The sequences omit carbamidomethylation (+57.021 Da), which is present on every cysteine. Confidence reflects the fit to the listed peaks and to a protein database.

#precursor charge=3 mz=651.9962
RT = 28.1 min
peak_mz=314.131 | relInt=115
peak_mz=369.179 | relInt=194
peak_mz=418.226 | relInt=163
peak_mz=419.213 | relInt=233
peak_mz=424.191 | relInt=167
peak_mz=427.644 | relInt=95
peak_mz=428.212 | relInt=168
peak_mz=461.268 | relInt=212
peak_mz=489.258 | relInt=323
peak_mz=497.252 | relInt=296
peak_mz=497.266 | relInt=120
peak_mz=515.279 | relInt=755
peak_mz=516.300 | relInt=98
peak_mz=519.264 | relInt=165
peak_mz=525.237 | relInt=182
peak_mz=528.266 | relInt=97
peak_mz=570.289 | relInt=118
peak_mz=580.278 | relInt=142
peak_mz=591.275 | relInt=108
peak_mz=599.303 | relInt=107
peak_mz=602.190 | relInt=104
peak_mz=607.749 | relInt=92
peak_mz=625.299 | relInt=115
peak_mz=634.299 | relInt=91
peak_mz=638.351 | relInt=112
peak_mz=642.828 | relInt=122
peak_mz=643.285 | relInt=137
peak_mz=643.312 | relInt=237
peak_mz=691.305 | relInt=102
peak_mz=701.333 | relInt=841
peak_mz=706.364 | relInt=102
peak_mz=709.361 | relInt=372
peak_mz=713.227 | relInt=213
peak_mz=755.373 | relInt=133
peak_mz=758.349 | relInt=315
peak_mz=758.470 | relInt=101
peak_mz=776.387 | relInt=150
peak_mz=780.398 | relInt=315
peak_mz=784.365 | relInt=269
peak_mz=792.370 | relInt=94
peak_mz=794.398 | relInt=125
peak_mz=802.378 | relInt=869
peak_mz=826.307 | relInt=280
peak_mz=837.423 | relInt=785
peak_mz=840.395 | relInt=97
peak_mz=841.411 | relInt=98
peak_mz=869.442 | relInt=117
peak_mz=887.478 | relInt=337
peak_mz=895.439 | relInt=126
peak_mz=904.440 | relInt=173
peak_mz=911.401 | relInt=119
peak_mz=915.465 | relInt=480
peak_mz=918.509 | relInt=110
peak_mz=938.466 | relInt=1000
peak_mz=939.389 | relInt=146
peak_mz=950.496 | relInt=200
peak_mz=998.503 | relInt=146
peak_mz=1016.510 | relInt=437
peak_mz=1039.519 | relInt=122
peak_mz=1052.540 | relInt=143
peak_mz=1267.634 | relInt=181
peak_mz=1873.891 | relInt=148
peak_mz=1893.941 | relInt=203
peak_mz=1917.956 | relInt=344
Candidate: GFQRPDTLTTGAGHPVGDK (99%)
PTMs: none | Calculated mass: 1952.9704 Da | Error: -1.9 ppm | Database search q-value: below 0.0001 | Protein match: Catalase (cat, A0A8D0A880) | Protein positions: 20-38 | Neutral mass: 1952.967 Da | Residues the ladder does not order: G1-R4, P5-D6, G13-H14, V16-D18
Labelled peaks: 314.131 = internal-PDT | 369.179 = internal-PVGD | 418.226 = y4 | 419.213 = y9^2+ | 489.258 = b4 | 497.266 = y5-H2O | 515.279 = y5 | 528.266 = internal-PDTLT | 642.828 = b13-H2O^2+ | 643.312 = b13-NH3^2+ | 701.333 = b6 | 709.361 = y7 | 780.398 = y8 | 784.365 = b7-H2O | 802.378 = b7 | 837.423 = y9 | 895.439 = b18-H2O^2+ | 904.440 = b18^2+ | 915.465 = b8 | 938.466 = y10 | 998.503 = b9-H2O | 1016.510 = b9 | 1039.519 = y11

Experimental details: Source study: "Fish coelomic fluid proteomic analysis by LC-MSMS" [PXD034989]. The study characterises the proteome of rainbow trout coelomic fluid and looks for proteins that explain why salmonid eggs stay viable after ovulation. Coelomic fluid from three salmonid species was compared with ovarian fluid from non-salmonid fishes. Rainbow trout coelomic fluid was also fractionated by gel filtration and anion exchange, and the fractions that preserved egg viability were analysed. Proteins were proteolysed with trypsin. The data come from timsTOF Pro.